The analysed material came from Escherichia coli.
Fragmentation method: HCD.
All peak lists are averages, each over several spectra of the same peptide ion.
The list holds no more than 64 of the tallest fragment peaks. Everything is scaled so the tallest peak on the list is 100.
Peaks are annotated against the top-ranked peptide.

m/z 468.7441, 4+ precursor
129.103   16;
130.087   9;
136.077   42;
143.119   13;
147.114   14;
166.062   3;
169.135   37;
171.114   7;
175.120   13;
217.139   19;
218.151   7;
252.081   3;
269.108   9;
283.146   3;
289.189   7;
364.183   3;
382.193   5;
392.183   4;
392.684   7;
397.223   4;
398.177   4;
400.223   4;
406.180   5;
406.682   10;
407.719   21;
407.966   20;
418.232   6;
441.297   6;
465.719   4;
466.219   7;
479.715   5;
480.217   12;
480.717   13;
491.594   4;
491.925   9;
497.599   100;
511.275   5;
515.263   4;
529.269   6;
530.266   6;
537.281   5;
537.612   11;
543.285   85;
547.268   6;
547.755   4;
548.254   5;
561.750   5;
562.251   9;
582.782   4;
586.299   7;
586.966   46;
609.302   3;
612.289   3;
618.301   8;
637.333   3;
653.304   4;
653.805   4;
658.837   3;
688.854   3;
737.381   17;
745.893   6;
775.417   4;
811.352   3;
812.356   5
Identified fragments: 136.077: Imm-Y, 143.119: int(AV-CO), 171.114: int(AV), 175.120: y1, 217.139: a2, 269.108: int(MH), 364.183: b3-H2O, 382.193: b3, 397.223: y6^2+, 407.719: y13^4+, 407.966: y13^4+ 13C, 497.599: y12^3+, 511.275: y8^2+, 543.285: y13^3+, 586.966: y14^3+, 637.333: y5, 688.854: y11-NH3^2+, 737.381: y12-NH3^2+, 745.893: y12^2+
Rank 1: LMHPSREVEREYAVR
Chance of being right: 0.99
Modifications: none | Molecular formula: C80H130N26O24S | Calculated mass: 1870.9472 Da | Bond coverage: 7 of 14 | Protein match: Ribosomal large subunit pseudouridine synthase B (rluB, P37765) | Position in protein: 129-143 | Organism: Escherichia coli | Stretches of unproven order: P4-E7, V8-E9, E11-V14